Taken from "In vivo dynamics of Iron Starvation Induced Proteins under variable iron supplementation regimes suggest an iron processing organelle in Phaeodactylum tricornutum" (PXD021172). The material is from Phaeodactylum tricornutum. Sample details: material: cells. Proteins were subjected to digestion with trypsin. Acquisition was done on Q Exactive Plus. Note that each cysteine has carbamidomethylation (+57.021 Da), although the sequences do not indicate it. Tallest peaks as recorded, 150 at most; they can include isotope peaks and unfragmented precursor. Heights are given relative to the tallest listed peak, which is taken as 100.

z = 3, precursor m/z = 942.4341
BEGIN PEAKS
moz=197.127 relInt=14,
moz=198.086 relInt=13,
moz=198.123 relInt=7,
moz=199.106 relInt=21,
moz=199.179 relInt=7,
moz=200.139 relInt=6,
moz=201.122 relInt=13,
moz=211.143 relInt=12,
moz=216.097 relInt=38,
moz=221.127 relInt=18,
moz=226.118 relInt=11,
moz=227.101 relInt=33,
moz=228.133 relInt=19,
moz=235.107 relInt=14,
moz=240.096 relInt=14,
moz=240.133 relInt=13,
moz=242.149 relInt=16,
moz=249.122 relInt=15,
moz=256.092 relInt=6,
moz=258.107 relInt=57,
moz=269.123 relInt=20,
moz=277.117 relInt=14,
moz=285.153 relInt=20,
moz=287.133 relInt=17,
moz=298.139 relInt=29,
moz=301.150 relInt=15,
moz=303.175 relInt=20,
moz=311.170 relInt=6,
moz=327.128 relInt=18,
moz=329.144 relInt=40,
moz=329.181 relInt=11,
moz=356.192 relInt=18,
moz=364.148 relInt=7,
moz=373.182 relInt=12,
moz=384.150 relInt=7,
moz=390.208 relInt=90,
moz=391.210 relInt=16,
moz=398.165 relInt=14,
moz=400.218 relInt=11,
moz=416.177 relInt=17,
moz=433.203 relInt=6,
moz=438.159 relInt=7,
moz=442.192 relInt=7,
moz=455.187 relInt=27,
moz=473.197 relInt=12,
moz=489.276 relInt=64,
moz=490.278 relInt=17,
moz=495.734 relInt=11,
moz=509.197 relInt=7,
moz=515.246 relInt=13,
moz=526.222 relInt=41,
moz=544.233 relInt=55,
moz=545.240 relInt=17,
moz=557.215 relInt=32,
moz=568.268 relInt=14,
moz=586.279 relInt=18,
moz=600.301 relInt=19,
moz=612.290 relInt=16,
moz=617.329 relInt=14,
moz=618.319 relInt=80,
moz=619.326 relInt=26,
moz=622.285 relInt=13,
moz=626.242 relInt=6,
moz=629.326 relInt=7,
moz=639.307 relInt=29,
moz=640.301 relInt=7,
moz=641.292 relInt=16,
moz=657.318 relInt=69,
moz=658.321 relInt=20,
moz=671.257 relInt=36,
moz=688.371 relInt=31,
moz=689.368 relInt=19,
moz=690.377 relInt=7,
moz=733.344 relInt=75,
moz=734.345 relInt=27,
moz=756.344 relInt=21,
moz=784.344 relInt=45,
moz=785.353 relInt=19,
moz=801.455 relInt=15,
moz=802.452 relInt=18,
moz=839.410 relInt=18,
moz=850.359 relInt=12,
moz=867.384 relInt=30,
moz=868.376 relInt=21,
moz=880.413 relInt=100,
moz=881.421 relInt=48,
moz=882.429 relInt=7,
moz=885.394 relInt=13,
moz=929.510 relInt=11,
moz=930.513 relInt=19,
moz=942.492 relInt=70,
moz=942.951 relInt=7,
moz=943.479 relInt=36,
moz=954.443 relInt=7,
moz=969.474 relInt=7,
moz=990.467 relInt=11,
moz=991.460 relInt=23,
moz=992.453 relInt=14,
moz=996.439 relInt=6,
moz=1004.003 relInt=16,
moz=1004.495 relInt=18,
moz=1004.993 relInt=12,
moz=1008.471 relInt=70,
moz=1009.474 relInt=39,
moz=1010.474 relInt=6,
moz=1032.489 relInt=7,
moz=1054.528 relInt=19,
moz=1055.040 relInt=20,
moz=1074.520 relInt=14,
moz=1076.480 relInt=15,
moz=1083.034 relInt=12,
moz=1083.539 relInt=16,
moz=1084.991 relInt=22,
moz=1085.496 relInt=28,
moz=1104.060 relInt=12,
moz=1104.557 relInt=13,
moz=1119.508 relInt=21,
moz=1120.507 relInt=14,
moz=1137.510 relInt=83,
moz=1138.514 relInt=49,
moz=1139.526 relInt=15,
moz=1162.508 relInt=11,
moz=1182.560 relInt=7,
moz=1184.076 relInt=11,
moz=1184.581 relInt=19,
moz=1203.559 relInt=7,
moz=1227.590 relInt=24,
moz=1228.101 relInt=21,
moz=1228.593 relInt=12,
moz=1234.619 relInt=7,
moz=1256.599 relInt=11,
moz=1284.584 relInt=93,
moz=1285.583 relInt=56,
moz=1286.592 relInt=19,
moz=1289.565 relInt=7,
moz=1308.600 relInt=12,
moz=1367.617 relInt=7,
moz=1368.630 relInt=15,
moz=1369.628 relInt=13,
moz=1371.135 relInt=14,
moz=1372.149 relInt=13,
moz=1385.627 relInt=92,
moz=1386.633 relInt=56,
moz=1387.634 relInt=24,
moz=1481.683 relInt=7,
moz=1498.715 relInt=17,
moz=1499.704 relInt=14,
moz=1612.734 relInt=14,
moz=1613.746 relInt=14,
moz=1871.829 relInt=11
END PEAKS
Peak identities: y2 +QR = 303.18, y3 +S = 390.21, y4 +V = 489.28, y5 +E = 618.32, y6 +D = 733.34, y7 +F = 880.41, y8 +Q = 1008.47, y9 +E = 1137.51, y10 +F = 1284.58, y11 +T = 1385.63, y12 +L = 1498.72, y16 = 1871.83, y19++ +PEA = 1084.99, b3 +AAD = 258.11, b4 +A = 329.14, b5 +S = 416.18, b6 +Q = 544.23, b7 +I = 657.32, b10 +PEA = 954.44, y3-NH3 = 373.18, y5-H2O = 600.30, y5-NH3++ = 301.15, y8-H2O = 990.47, y8-H2O++ = 495.73, y9-H2O = 1119.51, y11-H2O = 1367.62, y12-NH3 = 1481.68, y19-NH3++ = 1076.48, y25-H2O++ = 1368.63, b3-H2O = 240.10, b5-H2O = 398.17, b6-H2O = 526.22, b7-H2O = 639.31, a7 = 629.33, internal SQ-H2O = 198.09, internal PE-CO = 199.11, internal NL-CO = 200.14, internal IP = 211.14, internal SQ = 216.10, internal TF-CO = 221.13, internal PE = 227.10, internal NL = 228.13, internal QI = 242.15, internal TF = 249.12, internal ASQ-H2O = 269.12, internal FE = 277.12, internal ASQ = 287.13, internal PEA = 298.14, internal SQI-H2O = 311.17, internal SQI = 329.18, internal ASQI = 400.22, internal PEAGS = 442.19, internal PEAGSD = 557.22, y3 13C = 391.21, y4 13C = 490.28, b6 13C = 545.24, y5 13C = 619.33, b7 13C = 658.32, y6 13C = 734.35, y7 13C = 881.42, y7 13C2 = 882.43, y8 13C = 1009.47, y8 13C2 = 1010.47, y19++ 13C = 1085.50, y9-H2O 13C = 1120.51, y9 13C = 1138.51, y9 13C2 = 1139.53, y10 13C = 1285.58, y10 13C2 = 1286.59, y11 13C = 1386.63, y11 13C2 = 1387.63
Assignment: AADASQIPEAGSDNLTFEQFDEVSQR
P(correct): 99%
Mods: none
Elemental formula: C119H181N33O47
Theoretical neutral mass: 2824.2788 Da
Error: +0.6 ppm
Protein match: Uncharacterized protein (PHATRDRAFT_45653, B7FYE8)
Residues: 401-426
Order not fixed by the main ion series: A1-D3, P8-A10, G11-N14, Q25-R26